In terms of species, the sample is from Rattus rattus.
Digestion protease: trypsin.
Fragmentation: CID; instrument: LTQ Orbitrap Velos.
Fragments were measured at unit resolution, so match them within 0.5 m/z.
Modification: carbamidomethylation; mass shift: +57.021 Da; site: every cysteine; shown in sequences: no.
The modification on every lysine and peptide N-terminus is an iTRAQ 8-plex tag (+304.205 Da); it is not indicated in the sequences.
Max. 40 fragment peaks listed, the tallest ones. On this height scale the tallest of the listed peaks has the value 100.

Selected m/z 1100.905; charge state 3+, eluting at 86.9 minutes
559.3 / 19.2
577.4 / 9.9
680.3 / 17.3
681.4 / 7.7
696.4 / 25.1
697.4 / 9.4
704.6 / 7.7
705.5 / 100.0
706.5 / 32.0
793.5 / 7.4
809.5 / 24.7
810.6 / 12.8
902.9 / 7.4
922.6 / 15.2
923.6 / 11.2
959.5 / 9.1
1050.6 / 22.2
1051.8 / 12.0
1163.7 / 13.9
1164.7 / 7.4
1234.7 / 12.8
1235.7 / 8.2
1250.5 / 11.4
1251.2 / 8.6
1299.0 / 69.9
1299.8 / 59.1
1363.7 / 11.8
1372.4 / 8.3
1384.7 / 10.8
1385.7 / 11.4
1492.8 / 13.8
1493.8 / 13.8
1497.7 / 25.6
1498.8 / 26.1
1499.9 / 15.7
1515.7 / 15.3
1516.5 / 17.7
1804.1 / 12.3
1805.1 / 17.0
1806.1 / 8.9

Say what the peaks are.
| m/z | ion |
|---|---|
| 559.3 | y5 |
| 696.4 | y6 |
| 809.5 | y7 |
| 922.6 | y8 |
| 1050.6 | y9 |
| 1163.7 | y10 |
| 1234.7 | y11 |
| 1363.7 | y12 |
| 1492.8 | y13 |
| 1804.1 | y16 |
| 959.5 | y17^2+ |
| 1250.5 | y23^2+ |
| 1299.0 | y24^2+ |
| 577.4 | b3 |
| 705.5 | b4 |
| 1384.7 | b11 |
| 1497.7 | b12 |
| 1515.7 | b26^2+ |
| 697.4 | y6 M+1 |
| 706.5 | b4 M+1 |
| 810.6 | y7 M+1 |
| 923.6 | y8 M+1 |
| 1051.8 | y9 M+1 |
| 1164.7 | y10 M+1 |
| 1235.7 | y11 M+1 |
| 1385.7 | b11 M+1 |
| 1493.8 | y13 M+1 |
| 1498.8 | b12 M+1 |
| 1805.1 | y16 M+1 |

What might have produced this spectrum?
NSAQPPPESGDLPTIEEALQIIHSAEPR (0.99)

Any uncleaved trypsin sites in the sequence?
None present.

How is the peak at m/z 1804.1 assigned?
m/z 1804.1 is labelled y16, which refers to the last 16 residues (PTIEEALQIIHSAEPR), charge 1+.

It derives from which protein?
Calmodulin regulated spectrin-associated protein family, member 3 (Camsap3, A0A8I6AHT4, Rattus norvegicus), residues 475 to 502.

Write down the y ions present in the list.
y5, y6, y7, y8, y9, y10, y11, y12, y13, y16, y17, y23 and y24.